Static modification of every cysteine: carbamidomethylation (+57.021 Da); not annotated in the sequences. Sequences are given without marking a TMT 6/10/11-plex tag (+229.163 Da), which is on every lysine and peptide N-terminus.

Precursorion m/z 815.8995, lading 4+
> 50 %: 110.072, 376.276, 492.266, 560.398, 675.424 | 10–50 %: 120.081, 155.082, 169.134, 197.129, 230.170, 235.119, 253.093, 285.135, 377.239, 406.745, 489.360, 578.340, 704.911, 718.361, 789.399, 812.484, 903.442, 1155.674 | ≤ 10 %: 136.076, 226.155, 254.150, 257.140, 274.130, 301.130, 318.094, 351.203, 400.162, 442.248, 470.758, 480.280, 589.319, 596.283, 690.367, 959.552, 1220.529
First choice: FDPEANSDDACTYHPGVPVFHDALK
Confidence in the match: 99%
Modified residues: only the fixed ones
Chemical formula: C140[13C]8H216N34[15N]2O45S
Theoretical neutral mass: 3259.5650 Da
Mass error: +1.2 ppm
Intensity explained: 97%
Cleavages seen: 15 of 24
Protein: Cysteine and histidine-rich domain-containing protein 1 (Chordc1, Q9D1P4)
Location: 14-38
Order taken from the database: S7-D9, A10-H14, P15-V17, P18-V19
Assigned peaks:
y(1) 376.276
y(2) 489.360
y(3) 560.398
y(4) 675.424
y(5) 812.484
y(5)++ 406.745
y(6) 959.552
y(6)++ 480.280
y(8) 1155.674
y(8)++ 578.340
y(11)++ 704.911
b(1) 377.239
b(2) 492.266
b(3) 589.319
b(4) 718.361
b(5) 789.399
b(6) 903.442
b(9) 1220.529
a(4) 690.367
int. PG 155.082
int. VP-CO 169.134
int. VP 197.129
int. HP 235.119
int. HD 253.093
int. PGV 254.150
int. FH-CO 257.140
int. FH 285.135
int. YH 301.130
int. SDD 318.094
int. PGVP 351.203
int. FHD 400.162
int. PVFHD 596.283
imm. H 110.072
imm. F 120.081
imm. Y 136.076
whole tag 230.170

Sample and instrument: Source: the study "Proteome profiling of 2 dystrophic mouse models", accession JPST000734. Source species: Mus musculus. Proteolysis was carried out with trypsin. MS2 spectra: HCD, acquired on Q Exactive.